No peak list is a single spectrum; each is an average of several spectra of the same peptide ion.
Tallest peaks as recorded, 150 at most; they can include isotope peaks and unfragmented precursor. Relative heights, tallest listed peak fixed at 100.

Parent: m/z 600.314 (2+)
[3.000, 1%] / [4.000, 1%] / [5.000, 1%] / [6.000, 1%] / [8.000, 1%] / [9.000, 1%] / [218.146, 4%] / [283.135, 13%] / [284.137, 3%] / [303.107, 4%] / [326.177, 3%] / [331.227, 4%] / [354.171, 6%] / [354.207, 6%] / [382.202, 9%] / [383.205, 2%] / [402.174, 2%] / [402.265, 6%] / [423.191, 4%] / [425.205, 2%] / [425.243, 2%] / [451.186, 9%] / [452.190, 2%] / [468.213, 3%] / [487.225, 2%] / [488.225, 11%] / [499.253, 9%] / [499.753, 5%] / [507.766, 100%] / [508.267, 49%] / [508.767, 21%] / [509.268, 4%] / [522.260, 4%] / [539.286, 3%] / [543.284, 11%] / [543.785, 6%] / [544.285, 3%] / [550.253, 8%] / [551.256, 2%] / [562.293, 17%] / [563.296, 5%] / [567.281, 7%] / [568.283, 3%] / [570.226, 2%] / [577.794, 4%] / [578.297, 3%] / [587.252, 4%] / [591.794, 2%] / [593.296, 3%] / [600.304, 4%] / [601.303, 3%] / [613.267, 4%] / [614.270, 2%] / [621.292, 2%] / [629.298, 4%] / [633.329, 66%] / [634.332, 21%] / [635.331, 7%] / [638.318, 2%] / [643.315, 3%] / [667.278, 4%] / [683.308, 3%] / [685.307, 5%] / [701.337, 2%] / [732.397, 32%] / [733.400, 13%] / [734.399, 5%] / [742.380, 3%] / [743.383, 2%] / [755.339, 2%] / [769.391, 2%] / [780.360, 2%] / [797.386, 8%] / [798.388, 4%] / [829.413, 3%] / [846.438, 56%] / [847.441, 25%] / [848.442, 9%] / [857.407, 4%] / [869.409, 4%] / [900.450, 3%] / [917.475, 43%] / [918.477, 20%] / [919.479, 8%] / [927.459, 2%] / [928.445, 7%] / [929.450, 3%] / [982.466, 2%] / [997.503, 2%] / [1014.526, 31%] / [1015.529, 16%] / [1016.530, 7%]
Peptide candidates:
1. GGAPANVAC[Carbamidomethyl]AIAK (0.99)
Modified residues: carbamidomethylation on C9; Bond coverage: 10 of 12; From protein: Fructokinase-2 (FRK2, Q6XZ78); Taxon: Zea mays; Order taken from the database: A12-K13
Fragment annotation: 507.766 y10++, 633.329 y6+, 846.438 y8+, 508.267 y10++ 13C, 917.475 y9+, 732.397 y7+, 1014.526 y10+, 847.441 y8+ 13C, 634.332 y6+ 13C, 508.767 y10++ 13C2, 918.477 y9+ 13C, 562.293 y5+, 1015.529 y10+ 13C, 283.135 b4+, 733.400 y7+ 13C, 543.284 y11++, 848.442 y8+ 13C2, 451.186 b6-NH3+, 382.202 internal-PANV, 499.253 y10-NH3++, 550.253 b7-NH3+, 919.479 y9+ 13C2, 635.331 y6+ 13C2, 567.281 b7+, 1016.530 y10+ 13C2, 354.171 b5+, 543.785 y11++ 13C, 402.265 y4+, 563.296 y5+ 13C, 734.399 y7+ 13C2, 499.753 y10-NH3++ 13C, 331.227 y3+, 613.267 internal-PANVAC[Carbamidomethyl], 600.304 parent++, 303.107 internal-AC[Carbamidomethyl]A, 509.268 y10++ 13C3, 218.146 y2+, 544.285 y11++ 13C2, 539.286 a7+, 326.177 a5+, 829.413 y8-NH3+, 468.213 b6+, 284.137 b4+ 13C, 568.283 b7+ 13C, 900.450 y9-NH3+, 402.174 internal-VAC[Carbamidomethyl]A, 551.256 b7-NH3+ 13C, 591.794 parent-NH3++, 452.190 b6-NH3+ 13C, 638.318 b8+, 383.205 internal-PANV 13C, 621.292 b8-NH3+, 997.503 y10-NH3+, 982.466 b11+, 614.270 internal-PANVAC[Carbamidomethyl] 13C

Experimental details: Taxon: Zea mays. Acquired with CID fragmentation.